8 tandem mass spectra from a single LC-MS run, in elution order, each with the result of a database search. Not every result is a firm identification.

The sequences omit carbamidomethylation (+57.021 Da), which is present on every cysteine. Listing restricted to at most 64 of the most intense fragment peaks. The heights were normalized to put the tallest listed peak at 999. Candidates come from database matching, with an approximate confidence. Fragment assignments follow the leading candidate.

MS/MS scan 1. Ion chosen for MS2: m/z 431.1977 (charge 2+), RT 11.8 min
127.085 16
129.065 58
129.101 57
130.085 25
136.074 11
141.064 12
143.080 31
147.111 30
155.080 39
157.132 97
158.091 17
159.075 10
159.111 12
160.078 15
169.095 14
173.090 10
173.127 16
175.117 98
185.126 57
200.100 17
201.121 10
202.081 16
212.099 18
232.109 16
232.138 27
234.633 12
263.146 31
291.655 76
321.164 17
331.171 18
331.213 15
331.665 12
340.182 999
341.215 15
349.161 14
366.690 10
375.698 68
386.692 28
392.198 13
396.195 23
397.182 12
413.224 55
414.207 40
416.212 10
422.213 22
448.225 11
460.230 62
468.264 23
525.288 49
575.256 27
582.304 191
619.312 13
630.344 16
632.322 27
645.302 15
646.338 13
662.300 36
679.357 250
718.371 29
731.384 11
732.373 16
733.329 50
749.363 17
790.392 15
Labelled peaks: 175.117 is y1; 460.230 is y4; 129.065 is b2; 733.329 is y7; 575.256 is y5; 158.091 is y1-NH3; 200.100 is b3
Candidate: GAASDGPMR
Certainty: 90%
Next best: none

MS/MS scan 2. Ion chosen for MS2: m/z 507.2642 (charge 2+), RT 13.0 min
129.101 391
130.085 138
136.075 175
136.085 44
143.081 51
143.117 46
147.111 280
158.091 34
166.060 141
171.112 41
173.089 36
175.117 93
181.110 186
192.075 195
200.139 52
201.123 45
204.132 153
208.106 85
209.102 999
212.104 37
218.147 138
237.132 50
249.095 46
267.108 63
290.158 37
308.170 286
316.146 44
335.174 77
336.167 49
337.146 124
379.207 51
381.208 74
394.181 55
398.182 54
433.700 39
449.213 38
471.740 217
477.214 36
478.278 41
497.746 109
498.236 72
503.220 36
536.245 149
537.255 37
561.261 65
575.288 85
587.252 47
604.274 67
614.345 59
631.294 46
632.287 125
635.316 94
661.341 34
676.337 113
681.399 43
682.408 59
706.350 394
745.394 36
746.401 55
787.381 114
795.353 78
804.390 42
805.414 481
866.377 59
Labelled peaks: 209.102 is b2; 805.414 is y8; 706.350 is y7; 129.101 is y1-H2O; 308.170 is b3; 147.111 is y1; 471.740 is y9(2+); 181.110 is a2; 204.132 is y2; 536.245 is y5; 130.085 is y1-NH3; 635.316 is y6; 335.174 is y3; 379.207 is b4; 237.132 is internal HV; 143.117 is internal VA-CO; 171.112 is internal VA; 478.278 is b5; 449.213 is y4; 290.158 is b3-H2O; 661.341 is b7-H2O
Candidate: AHVAVSNMGK
Certainty: 99%
Next best: none

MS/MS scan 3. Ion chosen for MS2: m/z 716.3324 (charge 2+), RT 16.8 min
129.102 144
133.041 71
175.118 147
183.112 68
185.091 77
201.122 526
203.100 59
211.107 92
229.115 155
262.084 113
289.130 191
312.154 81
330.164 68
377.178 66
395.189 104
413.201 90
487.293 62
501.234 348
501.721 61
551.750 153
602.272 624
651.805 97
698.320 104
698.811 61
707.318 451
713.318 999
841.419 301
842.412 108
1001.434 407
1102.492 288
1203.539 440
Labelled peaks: 713.318 is y5; 602.272 is y9(2+); 201.122 is a2; 707.318 is p-H2O(2+); 1203.539 is y9; 1001.434 is y7; 501.234 is y3; 841.419 is y6; 1102.492 is y8; 289.130 is internal CK; 229.115 is b2; 551.750 is y8(2+); 175.118 is y1; 262.084 is internal TC; 651.805 is y10(2+); 211.107 is b2-H2O; 413.201 is b4-H2O; 312.154 is b3-H2O; 185.091 is internal TT-H2O; 133.041 is Imm-C(cam); 330.164 is b3; 203.100 is internal TT
Candidate: EVTTCKPDYYR
Certainty: 99%
Next best: none

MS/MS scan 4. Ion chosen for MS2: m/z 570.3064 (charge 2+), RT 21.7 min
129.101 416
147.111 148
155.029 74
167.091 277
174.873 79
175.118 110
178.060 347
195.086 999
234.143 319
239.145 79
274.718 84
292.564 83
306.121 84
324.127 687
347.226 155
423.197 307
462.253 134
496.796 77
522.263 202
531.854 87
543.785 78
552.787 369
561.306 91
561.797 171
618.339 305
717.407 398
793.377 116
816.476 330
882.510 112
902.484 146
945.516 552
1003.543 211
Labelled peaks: 195.086 is b2; 324.127 is b3; 945.516 is y9; 129.101 is y1-H2O; 717.407 is y7; 816.476 is y8; 234.143 is y2; 423.197 is b4; 618.339 is y6; 167.091 is a2; 522.263 is b5; 347.226 is y3; 147.111 is y1; 462.253 is y4; 793.377 is b8; 306.121 is b3-H2O
Candidate: GHEVVGVDISK
Certainty: 99%
Next best: none

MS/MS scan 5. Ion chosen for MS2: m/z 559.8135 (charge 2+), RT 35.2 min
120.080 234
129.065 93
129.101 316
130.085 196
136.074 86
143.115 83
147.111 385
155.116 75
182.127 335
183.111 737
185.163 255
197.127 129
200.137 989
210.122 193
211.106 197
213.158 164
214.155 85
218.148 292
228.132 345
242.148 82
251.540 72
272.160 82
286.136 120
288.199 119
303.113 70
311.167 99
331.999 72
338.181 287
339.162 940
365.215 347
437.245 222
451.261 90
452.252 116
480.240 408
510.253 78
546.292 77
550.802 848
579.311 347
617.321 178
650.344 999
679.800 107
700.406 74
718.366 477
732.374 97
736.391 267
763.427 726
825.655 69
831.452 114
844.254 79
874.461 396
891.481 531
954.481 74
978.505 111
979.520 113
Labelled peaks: 650.344 is y6; 200.137 is a2; 339.162 is b3-NH3; 550.802 is p-H2O(2+); 763.427 is y7; 891.481 is y8; 480.240 is y4; 874.461 is y8-NH3; 147.111 is y1; 365.215 is y3; 579.311 is y5; 228.132 is b2; 129.101 is y1-H2O; 218.148 is y2; 338.181 is b3-H2O; 736.391 is b7-H2O; 120.080 is Imm-F; 437.245 is y8-H2O(2+); 211.106 is b2-NH3; 130.085 is y1-NH3; 210.122 is b2-H2O; 286.136 is internal AVD; 451.261 is b4-H2O; 214.155 is internal QI-CO; 242.148 is internal QI
Candidate: QVQIAVDFAK
Certainty: 99%
Next best: none

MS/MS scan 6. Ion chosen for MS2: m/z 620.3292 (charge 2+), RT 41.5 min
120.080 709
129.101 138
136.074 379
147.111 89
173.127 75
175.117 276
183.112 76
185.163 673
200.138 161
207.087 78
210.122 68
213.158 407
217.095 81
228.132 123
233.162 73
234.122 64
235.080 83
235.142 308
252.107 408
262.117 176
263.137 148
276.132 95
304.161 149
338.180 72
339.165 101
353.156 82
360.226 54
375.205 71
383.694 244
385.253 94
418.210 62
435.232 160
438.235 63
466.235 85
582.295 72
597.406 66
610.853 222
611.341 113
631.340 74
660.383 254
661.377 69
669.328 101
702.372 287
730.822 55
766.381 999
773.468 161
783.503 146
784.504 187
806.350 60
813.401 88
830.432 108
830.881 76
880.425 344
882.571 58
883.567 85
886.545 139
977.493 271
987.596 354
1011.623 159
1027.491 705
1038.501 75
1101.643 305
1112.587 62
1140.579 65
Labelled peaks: 766.381 is y6; 120.080 is Imm-F; 1027.491 is y8; 185.163 is a2; 213.158 is b2; 136.074 is Imm-Y; 880.425 is y7; 175.117 is y1; 383.694 is y6(2+); 262.117 is internal FN; 435.232 is y3; 669.328 is y5; 338.180 is y2; 582.295 is y4; 1140.579 is y9; 234.122 is internal FN-CO; 418.210 is y3-NH3; 360.226 is b3
Candidate: VIFNPSFPYR
Certainty: 99%
Next best: none
Probably co-isolated: HNTLIGAMLLR, charge 2, m/z 619.86; its peaks: 252.107 is b2; 353.156 is b3; 466.235 is b4; 660.383 is y6; 773.468 is y7; 886.545 is y8; 987.596 is y9

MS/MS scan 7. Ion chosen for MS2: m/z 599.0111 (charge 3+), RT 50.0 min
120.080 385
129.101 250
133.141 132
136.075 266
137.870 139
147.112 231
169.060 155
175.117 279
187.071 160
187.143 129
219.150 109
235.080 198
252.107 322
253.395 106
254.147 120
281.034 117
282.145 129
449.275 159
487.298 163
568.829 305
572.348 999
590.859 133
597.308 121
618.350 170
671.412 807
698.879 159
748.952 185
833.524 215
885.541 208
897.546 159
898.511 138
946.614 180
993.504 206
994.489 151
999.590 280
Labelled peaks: 572.348 is y5; 671.412 is y6; 120.080 is Imm-F; 252.107 is internal HN; 568.829 is y10(2+); 999.590 is y9; 175.117 is y1; 885.541 is y8; 993.504 is b9-H2O; 618.350 is y11(2+); 187.071 is b2; 169.060 is b2-H2O; 994.489 is b9-NH3; 282.145 is b3-H2O
Candidate: EGLLFVHNTLVGLNLR
Certainty: 90%
Next best: none

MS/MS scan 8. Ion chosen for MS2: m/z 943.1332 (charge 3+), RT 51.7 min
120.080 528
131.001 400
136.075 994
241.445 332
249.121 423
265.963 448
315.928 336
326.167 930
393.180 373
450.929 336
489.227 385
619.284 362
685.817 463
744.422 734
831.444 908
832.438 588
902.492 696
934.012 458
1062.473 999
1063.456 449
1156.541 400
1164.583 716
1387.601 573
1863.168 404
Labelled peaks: 1062.473 is b9; 136.075 is Imm-Y; 326.167 is internal PID; 831.444 is y9; 744.422 is y8; 1164.583 is y12; 902.492 is y10; 120.080 is Imm-F; 685.817 is b12-NH3(2+); 619.284 is b5
Candidate: RDTVM(ox)IDNTPIDYLDFASPVSGLGSK
Certainty: 60%
Next best: none

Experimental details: The peptides come from proteins digested with trypsin. Tandem mass spectra were obtained on Orbitrap Exploris 480 by means of HCD fragmentation.